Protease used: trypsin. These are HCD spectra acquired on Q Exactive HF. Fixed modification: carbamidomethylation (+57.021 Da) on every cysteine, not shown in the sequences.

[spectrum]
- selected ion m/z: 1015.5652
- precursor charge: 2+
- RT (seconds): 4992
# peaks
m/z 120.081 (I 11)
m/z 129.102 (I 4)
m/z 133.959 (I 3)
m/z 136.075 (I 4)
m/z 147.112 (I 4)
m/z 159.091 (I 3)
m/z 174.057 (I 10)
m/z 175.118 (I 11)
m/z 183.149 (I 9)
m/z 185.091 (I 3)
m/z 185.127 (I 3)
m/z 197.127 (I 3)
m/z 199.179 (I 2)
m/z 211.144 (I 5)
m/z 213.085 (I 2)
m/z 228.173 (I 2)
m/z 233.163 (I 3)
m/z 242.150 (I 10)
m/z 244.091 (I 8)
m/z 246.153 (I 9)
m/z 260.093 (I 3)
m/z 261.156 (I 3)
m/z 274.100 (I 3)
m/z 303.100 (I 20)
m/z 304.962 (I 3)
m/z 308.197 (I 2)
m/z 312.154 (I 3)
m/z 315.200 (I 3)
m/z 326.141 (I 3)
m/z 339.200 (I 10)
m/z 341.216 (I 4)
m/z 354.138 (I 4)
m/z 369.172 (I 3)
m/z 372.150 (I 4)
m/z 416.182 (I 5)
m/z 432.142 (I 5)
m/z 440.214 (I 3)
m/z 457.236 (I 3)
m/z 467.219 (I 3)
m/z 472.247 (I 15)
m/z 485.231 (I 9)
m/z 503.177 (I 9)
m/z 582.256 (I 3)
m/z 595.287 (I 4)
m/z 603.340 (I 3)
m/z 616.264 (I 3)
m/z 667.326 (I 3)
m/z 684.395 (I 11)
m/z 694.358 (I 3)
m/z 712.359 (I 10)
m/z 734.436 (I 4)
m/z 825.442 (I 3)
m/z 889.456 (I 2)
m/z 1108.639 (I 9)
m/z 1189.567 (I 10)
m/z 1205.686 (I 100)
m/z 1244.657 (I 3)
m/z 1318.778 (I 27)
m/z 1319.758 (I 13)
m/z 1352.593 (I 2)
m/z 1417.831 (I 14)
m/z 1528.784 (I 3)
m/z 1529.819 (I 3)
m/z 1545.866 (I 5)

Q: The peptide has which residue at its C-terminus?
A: Residue: arginine (R).

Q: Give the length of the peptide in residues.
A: 20 amino acid residues.

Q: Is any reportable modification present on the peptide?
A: No, nothing to report.

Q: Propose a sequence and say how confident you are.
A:
#1 GGEGALQVLPPLVDVIPEAR [near certain]

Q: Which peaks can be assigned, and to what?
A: 175.12 y(1), 246.15 y(2), 472.25 y(4), 684.40 y(6), 1108.64 y(10), 1205.69 y(11), 603.34 y(11)^2, 1318.78 y(12), 1417.83 y(13), 1545.87 y(14), 244.09 b(3), 372.15 b(5), 485.23 b(6), 712.36 b(8), 825.44 b(9), 354.14 b(5)-18, 467.22 b(6)-18, 595.29 b(7)-18, 694.36 b(8)-18, 457.24 a(6), 183.15 internal LP-28, 185.13 internal AL, 211.14 internal LP, 242.15 internal LQ, 308.20 internal LPP, 341.22 internal LQV

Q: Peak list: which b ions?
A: b3, b5, b6, b8 and b9.

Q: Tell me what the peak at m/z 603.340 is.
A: The signal at m/z 603.340 corresponds to y(11)^2, namely the last 11 residues (PPLVDVIPEAR), charge 2+.

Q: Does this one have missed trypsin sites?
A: There are none.

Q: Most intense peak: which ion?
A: The peak at m/z 1205.686 is y(11): the last 11 residues (PPLVDVIPEAR), charge 1+.